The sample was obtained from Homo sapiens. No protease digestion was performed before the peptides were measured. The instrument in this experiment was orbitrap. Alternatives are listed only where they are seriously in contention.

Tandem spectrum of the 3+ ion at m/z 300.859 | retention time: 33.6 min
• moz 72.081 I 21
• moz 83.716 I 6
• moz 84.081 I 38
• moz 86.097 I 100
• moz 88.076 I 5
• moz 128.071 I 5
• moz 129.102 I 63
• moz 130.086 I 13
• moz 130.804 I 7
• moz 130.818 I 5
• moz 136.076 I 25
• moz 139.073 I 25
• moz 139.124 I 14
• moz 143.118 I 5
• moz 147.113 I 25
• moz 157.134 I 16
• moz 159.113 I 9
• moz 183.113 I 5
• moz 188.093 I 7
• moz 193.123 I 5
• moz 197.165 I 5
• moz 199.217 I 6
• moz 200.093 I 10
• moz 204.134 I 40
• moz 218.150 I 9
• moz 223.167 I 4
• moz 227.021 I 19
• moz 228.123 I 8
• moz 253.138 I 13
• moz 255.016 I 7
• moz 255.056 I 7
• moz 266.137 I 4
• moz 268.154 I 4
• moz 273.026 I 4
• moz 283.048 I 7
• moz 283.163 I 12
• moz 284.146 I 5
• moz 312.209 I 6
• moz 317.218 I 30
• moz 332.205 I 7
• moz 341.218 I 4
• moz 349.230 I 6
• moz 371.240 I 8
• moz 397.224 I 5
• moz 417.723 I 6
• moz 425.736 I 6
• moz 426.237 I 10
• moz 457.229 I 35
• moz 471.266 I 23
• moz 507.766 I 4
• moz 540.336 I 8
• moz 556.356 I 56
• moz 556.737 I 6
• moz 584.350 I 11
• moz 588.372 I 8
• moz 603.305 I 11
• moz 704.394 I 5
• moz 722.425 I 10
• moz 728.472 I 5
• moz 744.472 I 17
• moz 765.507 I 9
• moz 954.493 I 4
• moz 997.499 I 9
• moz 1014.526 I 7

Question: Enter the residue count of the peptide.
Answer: Number of residues: 9.

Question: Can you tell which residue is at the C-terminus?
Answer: Lysine, i.e. K.

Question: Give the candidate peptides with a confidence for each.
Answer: GVRTGIIGK
Probability: 99%

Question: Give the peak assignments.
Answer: 147.113 (y1), 204.134 (y2), 317.218 (y3), 159.113 (y3++), 588.372 (y6), 744.472 (y7), 471.266 (b5), 584.350 (b6), 130.086 (y1-NH3), 129.102 (a2), 556.356 (a6), 341.218 (internal GIIG), 72.081 (imm V), 84.081 (imm K-NH3), 86.097 (imm L/I)